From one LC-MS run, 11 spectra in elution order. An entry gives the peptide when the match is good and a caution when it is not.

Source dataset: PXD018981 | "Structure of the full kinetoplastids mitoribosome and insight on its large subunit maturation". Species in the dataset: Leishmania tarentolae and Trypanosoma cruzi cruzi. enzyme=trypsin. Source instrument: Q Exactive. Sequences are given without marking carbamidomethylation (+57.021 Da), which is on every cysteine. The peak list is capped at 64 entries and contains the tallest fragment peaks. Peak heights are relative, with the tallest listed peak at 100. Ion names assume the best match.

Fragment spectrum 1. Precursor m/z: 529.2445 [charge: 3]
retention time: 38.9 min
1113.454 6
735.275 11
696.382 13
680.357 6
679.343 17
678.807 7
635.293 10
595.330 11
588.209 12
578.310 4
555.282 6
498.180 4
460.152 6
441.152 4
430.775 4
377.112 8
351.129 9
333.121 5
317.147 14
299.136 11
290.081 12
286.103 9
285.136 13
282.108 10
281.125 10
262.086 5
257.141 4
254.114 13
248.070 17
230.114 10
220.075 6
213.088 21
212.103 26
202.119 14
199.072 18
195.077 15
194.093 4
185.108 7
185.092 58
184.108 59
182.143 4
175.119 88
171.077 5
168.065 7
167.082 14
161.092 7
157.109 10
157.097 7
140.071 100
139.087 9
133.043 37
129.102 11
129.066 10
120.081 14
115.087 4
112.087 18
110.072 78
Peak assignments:
175.119 y1 +R
595.330 y4 +TYR
696.382 y5 +T
555.282 y8^2 +EFH
635.293 y9^2 +C
678.807 y10^2 +S
230.114 b2 +QT
317.147 b3 +S
157.109 y1-18
578.310 y4-17
679.343 y5-17
212.103 b2-18
213.088 b2-17
299.136 b3-18
460.152 b4-17
588.209 b5-18
735.275 b6-18
202.119 a2
220.075 internal SC-28
248.070 internal SC
257.141 internal FH-28
262.086 internal CE-28
285.136 internal FH
290.081 internal CE
377.112 internal SCE
110.072 immonium H
112.087 immonium R-17
120.081 immonium F
133.043 immonium C(cam)
Ranked matches:
- QTSCEFHTTYRR, firm
Formula: C66H100N22O22S | Bond coverage: 6 of 11 | Species: Leishmania tarentolae | Residues the ladder does not order: Q1-T2, E5-H7, T9-R11

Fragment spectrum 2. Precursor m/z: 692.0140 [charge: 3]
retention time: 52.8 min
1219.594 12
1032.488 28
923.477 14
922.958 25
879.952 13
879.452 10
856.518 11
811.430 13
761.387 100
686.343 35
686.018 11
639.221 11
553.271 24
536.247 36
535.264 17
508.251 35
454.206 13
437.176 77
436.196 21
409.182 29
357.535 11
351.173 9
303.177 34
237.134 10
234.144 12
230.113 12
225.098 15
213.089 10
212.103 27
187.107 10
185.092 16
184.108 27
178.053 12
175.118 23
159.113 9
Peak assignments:
175.118 y1 +R
303.177 y2 +Q
1032.488 y9
761.387 y13^2
879.452 y15^2 +HV
922.958 y16^2 +S
230.113 b2 +QT
454.206 b4 +SH
553.271 b5 +V
686.343 b12^2
212.103 b2-18
213.089 b2-17
436.196 b4-18
437.176 b4-17
535.264 b5-18
536.247 b5-17
686.018 p-18^3
225.098 internal SH
237.134 internal HV
879.952 y15^2 M+1
Ranked matches:
- QTSHVPHVRPMTAAEEQR, good
Formula: C86H140N30O28S | Bond coverage: 8 of 17 | Species: Leishmania tarentolae | Residues the ladder does not order: Q1-T2, P6-R9, P10-T12, A13-E16

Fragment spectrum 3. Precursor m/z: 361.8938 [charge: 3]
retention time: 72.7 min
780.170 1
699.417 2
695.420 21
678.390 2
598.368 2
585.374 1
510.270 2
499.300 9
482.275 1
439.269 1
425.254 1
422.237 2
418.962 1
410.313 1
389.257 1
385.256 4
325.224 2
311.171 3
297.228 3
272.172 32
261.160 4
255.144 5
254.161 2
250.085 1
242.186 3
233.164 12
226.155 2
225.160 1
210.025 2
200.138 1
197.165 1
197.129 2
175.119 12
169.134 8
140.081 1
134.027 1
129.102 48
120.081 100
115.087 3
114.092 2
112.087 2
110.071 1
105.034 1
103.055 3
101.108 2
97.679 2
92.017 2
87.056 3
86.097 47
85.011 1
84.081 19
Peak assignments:
175.119 y1 +R
272.172 y2 +P
385.256 y3 +I
499.300 y4 +N
598.368 y5 +V
695.420 y6 +P
261.160 b2 +FL
389.257 b3 +K
585.374 b5 +PV
699.417 b6 +N
254.161 y2-18
255.144 y2-17
482.275 y4-17
678.390 y6-17
233.164 a2
169.134 internal PV-28
197.129 internal PV
226.155 internal KP
242.186 internal LK
311.171 internal PVN
325.224 internal KPV
439.269 internal KPVN
84.081 immonium K-17
86.097 immonium L/I
87.056 immonium N
101.108 immonium K
112.087 immonium R-17
120.081 immonium F
Ranked matches:
- FLKPVNIPR, firm
Formula: C52H86N14O11 | Bond coverage: 7 of 8 | Species: Leishmania tarentolae | Residues the ladder does not order: F1-L2

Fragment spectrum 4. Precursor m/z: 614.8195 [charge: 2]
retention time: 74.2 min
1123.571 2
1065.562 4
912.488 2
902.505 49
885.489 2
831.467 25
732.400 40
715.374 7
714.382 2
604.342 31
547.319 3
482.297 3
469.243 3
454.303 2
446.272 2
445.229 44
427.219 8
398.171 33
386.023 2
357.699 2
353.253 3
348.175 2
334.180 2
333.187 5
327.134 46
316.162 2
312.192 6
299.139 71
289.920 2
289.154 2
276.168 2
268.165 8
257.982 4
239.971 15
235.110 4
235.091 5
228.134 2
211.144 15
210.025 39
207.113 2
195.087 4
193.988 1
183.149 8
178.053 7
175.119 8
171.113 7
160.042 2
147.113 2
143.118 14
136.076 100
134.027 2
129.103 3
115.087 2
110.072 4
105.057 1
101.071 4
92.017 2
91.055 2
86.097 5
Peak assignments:
175.119 y1 +R
276.168 y2 +T
333.187 y3 +G
446.272 y4 +L
547.319 y5 +T
604.342 y6 +G
732.400 y7 +Q
831.467 y8 +V
902.505 y9 +A
1065.562 y10 +Y
327.134 b2 +YY
398.171 b3 +A
316.162 y3-17
714.382 y7-18
715.374 y7-17
357.699 y7-18^2
299.139 a2
143.118 internal AV-28
171.113 internal AV
228.134 internal VQ
86.097 immonium L/I
101.071 immonium Q
136.076 immonium Y
Ranked matches:
- YYAVQGTLGTR, firm
Formula: C55H85N15O17 | Bond coverage: 10 of 10 | Species: Leishmania tarentolae | Residues the ladder does not order: none

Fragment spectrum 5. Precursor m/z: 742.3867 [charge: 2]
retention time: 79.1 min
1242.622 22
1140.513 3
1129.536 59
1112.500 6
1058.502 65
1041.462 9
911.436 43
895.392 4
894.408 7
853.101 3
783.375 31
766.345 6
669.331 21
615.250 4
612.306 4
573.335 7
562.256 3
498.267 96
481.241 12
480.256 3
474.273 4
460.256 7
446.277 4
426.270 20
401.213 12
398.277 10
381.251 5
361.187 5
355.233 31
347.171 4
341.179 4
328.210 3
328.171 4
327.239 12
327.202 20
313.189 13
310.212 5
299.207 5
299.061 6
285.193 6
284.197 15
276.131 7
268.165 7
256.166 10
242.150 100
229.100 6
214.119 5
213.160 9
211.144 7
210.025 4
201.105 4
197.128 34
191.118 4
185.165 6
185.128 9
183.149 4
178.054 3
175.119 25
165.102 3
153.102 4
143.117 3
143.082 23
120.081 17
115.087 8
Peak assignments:
175.119 y1 +R
401.213 y3 +PE
498.267 y4 +P
612.306 y5 +N
669.331 y6 +G
783.375 y7 +N
911.436 y8 +Q
1058.502 y9 +F
1129.536 y10 +A
1242.622 y11 +L
143.082 b2 +AA
242.150 b3 +V
355.233 b4 +L
426.270 b5 +A
573.335 b6 +F
480.256 y4-18
481.241 y4-17
766.345 y7-17
894.408 y8-17
115.087 a2
327.239 a4
398.277 a5
185.128 internal LA
185.165 internal VL-28
213.160 internal VL
284.197 internal AVL
347.171 internal AFQ
460.256 internal LAFQ
120.081 immonium F
Ranked matches:
- AAVLAFQNGNPPER, firm
Formula: C65H102N20O20 | Bond coverage: 11 of 13 | Species: Leishmania tarentolae | Residues the ladder does not order: P12-E13

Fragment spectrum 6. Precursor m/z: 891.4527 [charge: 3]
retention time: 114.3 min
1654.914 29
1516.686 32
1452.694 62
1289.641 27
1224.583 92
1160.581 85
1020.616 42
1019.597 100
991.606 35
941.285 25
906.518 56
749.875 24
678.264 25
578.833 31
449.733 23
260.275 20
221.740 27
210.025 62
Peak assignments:
1224.583 y9
1516.686 y11 +YE
906.518 b9
1019.597 b10 +L
578.833 b11^2 +H
1160.581 y9-64
1452.694 y11-64
991.606 a10
Ranked matches:
- GVPRPAITNLHYEPM(+15.99)WNQTLYR, tentative

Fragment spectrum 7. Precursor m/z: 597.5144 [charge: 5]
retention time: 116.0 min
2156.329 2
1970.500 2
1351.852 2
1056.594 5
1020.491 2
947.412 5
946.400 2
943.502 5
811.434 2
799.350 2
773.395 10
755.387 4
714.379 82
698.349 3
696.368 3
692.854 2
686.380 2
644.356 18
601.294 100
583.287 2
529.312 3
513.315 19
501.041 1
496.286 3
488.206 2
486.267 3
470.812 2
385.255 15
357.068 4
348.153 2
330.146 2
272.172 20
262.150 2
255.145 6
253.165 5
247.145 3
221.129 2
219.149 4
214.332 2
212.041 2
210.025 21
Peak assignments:
272.172 y2 +PR
385.255 y3 +L
513.315 y4 +Q
644.356 y5 +M
773.395 y6 +E
943.502 y8 +GL
1056.594 y9 +L
486.267 b4
601.294 b5 +D
714.379 b6 +L
811.434 b7 +P
255.145 y2-17
496.286 y4-17
755.387 y6-18
253.165 b2-17
583.287 b5-18
696.368 b6-18
686.380 a6
488.206 internal RSED
Ranked matches:
- IRSEDLPPPSLNAERHDLGLEMQLPR, good
Formula: C128H211N39O41S | Bond coverage: 11 of 25 | Species: Leishmania tarentolae | Residues the ladder does not order: I1-E4, P8-D17, G19-L20, P25-R26

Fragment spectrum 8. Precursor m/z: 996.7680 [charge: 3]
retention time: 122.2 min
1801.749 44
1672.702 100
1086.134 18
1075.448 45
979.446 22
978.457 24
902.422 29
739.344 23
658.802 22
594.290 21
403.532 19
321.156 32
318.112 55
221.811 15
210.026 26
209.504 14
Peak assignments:
739.344 y5
902.422 y6 +Y
594.290 y8^2 +ER
658.802 y9^2 +E
318.112 b3 +AMD
1075.448 b10
1672.702 b15
1801.749 b16 +E
321.156 y2-17
Ranked matches:
- AMDANSDVRDFYTADEERYNTWYR, good
Formula: C129H182N36O45S | Bond coverage: 6 of 23 | Species: Leishmania tarentolae | Residues the ladder does not order: A1-D3, A4-D10, F11-D15, E17-R18, N20-R24

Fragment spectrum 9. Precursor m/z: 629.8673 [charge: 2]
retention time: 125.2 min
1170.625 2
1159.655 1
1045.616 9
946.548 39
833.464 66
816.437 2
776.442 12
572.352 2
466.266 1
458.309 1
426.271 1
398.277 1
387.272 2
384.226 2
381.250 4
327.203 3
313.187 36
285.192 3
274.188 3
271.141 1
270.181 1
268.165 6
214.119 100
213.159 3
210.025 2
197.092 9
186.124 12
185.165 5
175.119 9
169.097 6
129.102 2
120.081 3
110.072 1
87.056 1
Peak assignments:
175.119 y1 +R
274.188 y2 +V
387.272 y3 +L
458.309 y4 +A
572.352 y5 +N
776.442 y7 +FG
833.464 y8 +G
946.548 y9 +L
1045.616 y10 +V
1159.655 y11 +N
214.119 b2 +VN
313.187 b3 +V
426.271 b4 +L
816.437 y8-17
197.092 b2-17
466.266 b5-17
186.124 a2
285.192 a3
398.277 a4
185.165 internal VL-28
213.159 internal VL
270.181 internal VLG
327.203 internal NVL
384.226 internal NVLG
87.056 immonium N
120.081 immonium F
Ranked matches:
- VNVLGFGNALVR, firm
Formula: C57H95N17O15 | Bond coverage: 10 of 11 | Species: Leishmania tarentolae | Residues the ladder does not order: F6-G7

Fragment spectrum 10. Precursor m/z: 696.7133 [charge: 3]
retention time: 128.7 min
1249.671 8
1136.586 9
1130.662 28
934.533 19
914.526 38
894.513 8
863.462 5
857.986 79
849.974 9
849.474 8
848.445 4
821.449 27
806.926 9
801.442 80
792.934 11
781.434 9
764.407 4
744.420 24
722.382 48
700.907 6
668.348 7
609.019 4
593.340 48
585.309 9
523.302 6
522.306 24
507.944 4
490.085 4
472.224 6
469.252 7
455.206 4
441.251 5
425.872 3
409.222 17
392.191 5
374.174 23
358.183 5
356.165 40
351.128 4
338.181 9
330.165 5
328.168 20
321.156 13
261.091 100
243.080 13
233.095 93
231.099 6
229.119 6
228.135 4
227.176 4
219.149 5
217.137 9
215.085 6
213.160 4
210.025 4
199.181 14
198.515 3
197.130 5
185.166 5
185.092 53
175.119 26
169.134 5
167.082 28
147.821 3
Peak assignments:
175.119 y1 +R
338.181 y2 +Y
409.222 y3 +A
522.306 y4 +L
593.340 y5 +A
722.382 y6 +E
821.449 y7 +V
934.533 y8 +L
1130.662 y10 +PV
700.907 y12^2 +NR
744.420 y13^2 +S
801.442 y14^2 +N
857.986 y15^2 +L
914.526 y16^2 +I
261.091 b2 +EM
374.174 b3 +I
321.156 y2-17
392.191 y3-17
792.934 y14-17^2
849.474 y15-17^2
243.080 b2-18
356.165 b3-18
469.252 b4-18
1136.586 b10-18
1249.671 b11-18
233.095 a2
169.134 internal PV-28
185.166 internal VL-28
197.130 internal PV
199.181 internal IL-28
213.160 internal VL
227.176 internal IL
228.135 internal LN
229.119 internal VE
358.183 internal SNR
472.224 internal NSNR
849.974 y15-17^2 M+1
Ranked matches:
- EMILNSNRPVLVEALAYR, firm
Formula: C92H154N26O27S | Bond coverage: 14 of 17 | Species: Leishmania tarentolae | Residues the ladder does not order: E1-M2, N7-R8, P9-V10

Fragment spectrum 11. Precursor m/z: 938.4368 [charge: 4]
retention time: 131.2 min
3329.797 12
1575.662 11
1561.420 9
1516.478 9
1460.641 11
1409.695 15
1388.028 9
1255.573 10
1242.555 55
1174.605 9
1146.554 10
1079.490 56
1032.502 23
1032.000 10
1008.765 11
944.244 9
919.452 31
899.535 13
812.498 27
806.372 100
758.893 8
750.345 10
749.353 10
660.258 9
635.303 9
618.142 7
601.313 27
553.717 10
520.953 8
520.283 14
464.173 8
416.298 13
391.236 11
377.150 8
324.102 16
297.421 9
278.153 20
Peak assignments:
278.153 y2 +MK
391.236 y3 +L
520.283 y4 +E
635.303 y5 +D
749.353 y6 +N
806.372 y7 +G
919.452 y8 +I
1079.490 y9 +C
1242.555 y10 +Y
1460.641 y12 +SM
1575.662 y13 +D
601.313 b5
1174.605 b10
1032.000 b18^2
324.102 internal YC
1032.502 b18^2 M+1
Ranked matches:
- KTYAHPPEIHPTNLSFNDIDSMYCIGNDELMK, good
Formula: C164H248N42O53S3 | Bond coverage: 14 of 31 | Species: Leishmania tarentolae | Residues the ladder does not order: K1-H5, P6-H10, P11-D18, S21-M22, M31-K32